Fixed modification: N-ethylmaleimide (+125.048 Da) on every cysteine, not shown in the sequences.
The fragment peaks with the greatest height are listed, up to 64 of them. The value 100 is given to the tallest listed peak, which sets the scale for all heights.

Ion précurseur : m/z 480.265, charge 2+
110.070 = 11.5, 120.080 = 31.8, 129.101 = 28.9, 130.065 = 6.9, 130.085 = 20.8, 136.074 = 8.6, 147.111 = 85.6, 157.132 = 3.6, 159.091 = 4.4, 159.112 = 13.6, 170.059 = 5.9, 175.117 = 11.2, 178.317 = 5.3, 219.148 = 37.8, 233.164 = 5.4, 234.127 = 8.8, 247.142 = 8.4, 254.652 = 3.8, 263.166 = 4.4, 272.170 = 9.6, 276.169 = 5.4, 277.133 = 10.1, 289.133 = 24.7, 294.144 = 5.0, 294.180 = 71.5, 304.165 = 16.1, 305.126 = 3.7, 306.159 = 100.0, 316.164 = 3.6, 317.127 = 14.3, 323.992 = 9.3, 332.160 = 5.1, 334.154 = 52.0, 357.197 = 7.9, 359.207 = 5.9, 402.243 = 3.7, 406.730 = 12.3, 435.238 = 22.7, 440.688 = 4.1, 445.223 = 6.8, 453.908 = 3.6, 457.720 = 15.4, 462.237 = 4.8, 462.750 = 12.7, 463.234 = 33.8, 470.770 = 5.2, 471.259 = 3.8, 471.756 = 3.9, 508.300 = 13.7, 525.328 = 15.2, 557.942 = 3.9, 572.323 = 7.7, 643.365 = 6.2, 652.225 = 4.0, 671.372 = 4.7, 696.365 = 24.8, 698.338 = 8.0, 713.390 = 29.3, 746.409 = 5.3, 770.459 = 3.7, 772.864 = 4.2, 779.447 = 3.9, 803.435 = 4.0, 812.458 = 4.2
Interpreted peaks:
175.117: y1 +R
272.170: y2 +P
525.328: y4 +PR
263.166: y4++
713.390: y6 +GM
357.197: y6++
812.458: y7 +V
406.730: y7++
247.142: b2 +FV
304.165: b3 +G
508.300: y4-NH3
254.652: y4-NH3++
696.365: y6-NH3
219.148: a2
276.169: a3
471.259: precursor-H2O++
471.756: precursor-NH3++
120.080: immonium F
Proposed sequence: FVGMPRPR - confident
Modifications: none | Elemental formula: C43H70N14O9S | Calculated mass: 958.5171 Da | Matched intensity: 26% | Cleavages seen: 6 of 7 | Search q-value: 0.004 | Observed mass: 958.515 Da | Termini: one end was not made by the enzyme | Order taken from the database: P5-R6

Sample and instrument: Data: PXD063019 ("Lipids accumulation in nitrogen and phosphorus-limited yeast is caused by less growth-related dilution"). Species listed for the study: Yarrowia lipolytica and Rhodotorula toruloides. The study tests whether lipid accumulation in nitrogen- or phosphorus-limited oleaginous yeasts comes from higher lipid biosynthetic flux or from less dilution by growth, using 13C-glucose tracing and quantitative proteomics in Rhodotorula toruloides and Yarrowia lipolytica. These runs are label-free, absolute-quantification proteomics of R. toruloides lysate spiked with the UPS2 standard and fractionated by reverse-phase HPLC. Experimental condition: strain: IFO0880; material: cells; method: label-free data-dependent acquisition, Orbitrap Fusion Lumos. Digested with trypsin. Fragmentation method: HCD.